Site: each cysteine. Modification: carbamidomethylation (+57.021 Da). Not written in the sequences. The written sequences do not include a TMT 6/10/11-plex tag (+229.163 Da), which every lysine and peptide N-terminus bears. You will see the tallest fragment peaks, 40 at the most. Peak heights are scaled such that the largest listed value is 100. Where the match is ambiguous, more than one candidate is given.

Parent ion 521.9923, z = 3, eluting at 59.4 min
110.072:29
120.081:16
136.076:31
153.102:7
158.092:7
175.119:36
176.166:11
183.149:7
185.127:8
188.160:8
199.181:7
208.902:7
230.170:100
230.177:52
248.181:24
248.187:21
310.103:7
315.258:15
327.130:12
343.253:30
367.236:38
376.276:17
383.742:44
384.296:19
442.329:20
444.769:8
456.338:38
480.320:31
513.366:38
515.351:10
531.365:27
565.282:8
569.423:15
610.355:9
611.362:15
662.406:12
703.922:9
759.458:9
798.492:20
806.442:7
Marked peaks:
* 175.119 = y1
* 383.742 = y4++
* 611.362 = y8++
* 343.253 = b1
* 456.338 = b2
* 569.423 = b3
* 798.492 = b5
* 158.092 = y1-NH3
* 515.351 = y2-NH3
* 315.258 = a1
* 136.076 = imm Y
* 230.170 = whole tag
Match: ILINDAYKR (99%)
Molecular formula: C66[13C]8H124N16[15N]2O18 | Monoisotopic mass: 1562.9550 Da | Observed mass: 1562.955 Da

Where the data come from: Organism: Homo sapiens. The sample: run type: fraction series; material: cells; fraction: 6. Proteolysis was carried out with trypsin. Instrument = Q Exactive HF; fragmentation = HCD.